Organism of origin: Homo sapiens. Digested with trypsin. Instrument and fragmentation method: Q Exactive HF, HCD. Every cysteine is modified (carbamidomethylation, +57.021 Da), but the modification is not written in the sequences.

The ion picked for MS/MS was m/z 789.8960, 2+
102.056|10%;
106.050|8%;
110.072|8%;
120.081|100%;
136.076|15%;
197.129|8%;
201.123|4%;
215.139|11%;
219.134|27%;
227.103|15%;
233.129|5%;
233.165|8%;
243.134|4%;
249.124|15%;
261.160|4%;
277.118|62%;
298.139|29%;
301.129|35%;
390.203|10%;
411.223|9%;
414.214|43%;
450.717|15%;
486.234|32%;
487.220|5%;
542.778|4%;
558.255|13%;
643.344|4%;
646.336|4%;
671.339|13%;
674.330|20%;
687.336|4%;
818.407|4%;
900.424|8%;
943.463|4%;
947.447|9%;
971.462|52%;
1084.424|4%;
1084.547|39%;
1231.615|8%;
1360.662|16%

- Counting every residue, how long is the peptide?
  Length: 13 residues.

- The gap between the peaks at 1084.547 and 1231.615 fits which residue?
  The interval measures 147.068 and matches phenylalanine (F), residue mass 147.068.

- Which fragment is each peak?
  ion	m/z
immonium E	102.06
y1	106.05
immonium H	110.07
immonium F	120.08
immonium Y	136.08
y2-H2O	201.12
internal EI-CO	215.14
y2	219.13
internal PE	227.10
internal IF-CO	233.17
internal EI	243.13
internal FE-CO	249.12
internal IF	261.16
internal FE	277.12
internal PEA	298.14
b2	301.13
internal IFE	390.20
internal PEAI	411.22
b3	414.21
b7 2+	450.72
b8 2+	486.23
internal PYPE	487.22
b9 2+	542.78
internal PYPEA	558.26
a5	646.34
internal PYPEAI	671.34
b5	674.33
internal PEAIFE	687.34
b7	900.42
a8	943.46
b8	971.46
b9	1084.55
b10	1231.62
b11	1360.66

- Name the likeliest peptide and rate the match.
  #1 YHLPYPEAIFEIS - 0.99

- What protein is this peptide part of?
  NAD-dependent protein deacetylase sirtuin-2 (SIRT2, Q8IXJ6), residues 110 to 122.

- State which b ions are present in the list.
  b2, b3, b5, b7, b8, b9, b10 and b11.

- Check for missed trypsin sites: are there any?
  No, none.